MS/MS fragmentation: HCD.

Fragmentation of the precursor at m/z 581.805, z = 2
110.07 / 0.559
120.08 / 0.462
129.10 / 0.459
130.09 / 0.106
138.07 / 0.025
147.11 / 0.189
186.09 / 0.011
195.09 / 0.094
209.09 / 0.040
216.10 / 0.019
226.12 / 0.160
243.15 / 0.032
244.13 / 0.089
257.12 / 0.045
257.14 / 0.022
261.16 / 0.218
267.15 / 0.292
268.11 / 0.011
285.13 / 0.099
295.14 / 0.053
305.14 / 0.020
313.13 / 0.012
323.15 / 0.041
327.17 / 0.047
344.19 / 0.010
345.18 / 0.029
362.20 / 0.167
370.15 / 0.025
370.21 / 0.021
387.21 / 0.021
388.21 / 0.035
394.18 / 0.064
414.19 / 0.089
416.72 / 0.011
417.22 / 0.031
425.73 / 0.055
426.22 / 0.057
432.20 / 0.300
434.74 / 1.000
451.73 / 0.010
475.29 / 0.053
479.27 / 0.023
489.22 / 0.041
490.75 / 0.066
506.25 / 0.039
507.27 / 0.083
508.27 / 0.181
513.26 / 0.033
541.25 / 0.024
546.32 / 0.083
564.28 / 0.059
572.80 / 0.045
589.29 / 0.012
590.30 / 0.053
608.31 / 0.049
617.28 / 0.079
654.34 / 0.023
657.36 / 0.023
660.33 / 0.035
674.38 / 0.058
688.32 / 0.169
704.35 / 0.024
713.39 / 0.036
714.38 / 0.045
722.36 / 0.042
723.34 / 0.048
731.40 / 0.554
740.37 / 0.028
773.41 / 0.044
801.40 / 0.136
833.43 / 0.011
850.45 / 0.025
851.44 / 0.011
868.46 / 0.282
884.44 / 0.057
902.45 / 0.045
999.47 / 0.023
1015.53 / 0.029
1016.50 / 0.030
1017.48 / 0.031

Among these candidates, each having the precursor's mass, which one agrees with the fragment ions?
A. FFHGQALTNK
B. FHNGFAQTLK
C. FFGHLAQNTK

It is A, FFHGQALTNK.

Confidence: 99%
Ions assigned: y8++ (434.74) | imm H (110.07) | y7 (731.40) | imm F (120.08) | y1-H2O (129.10) | b3 (432.20) | a2 (267.15) | y8 (868.46) | y2 (261.16) | y1 (147.11) | y9++ (508.27) | b6 (688.32) | y3 (362.20) | b7 (801.40) | y1-NH3 (130.09) | int FH (285.13) | int HG (195.09) | y2-NH3 (244.13) | b3-H2O (414.19) | y5 (546.32) | b5 (617.28) | int HGQA (394.18) | y6 (674.38) | y8-NH3++ (426.22) | b8-H2O (884.44) | y8-H2O++ (425.73) | y4 (475.29) | b2 (295.14) | b8 (902.45) | int GQA (257.12) | y7-NH3 (714.38) | precursor-H2O++ (572.80) | a7 (773.41) | b4 (489.22) | int HGQ (323.15) | y7-H2O (713.39) | a6 (660.33) | y2-H2O (243.15) | b9 (1016.50) | y3-NH3 (345.18) | y9 (1015.53) | y8-H2O (850.45) | y6-NH3 (657.36) | b9-NH3 (999.47) | int FH-CO (257.14) | int GQAL (370.21) | int TN (216.10) | a5 (589.29) | y8-NH3 (851.44) | int GQ (186.09) | y3-H2O (344.19) | b8++ (451.73)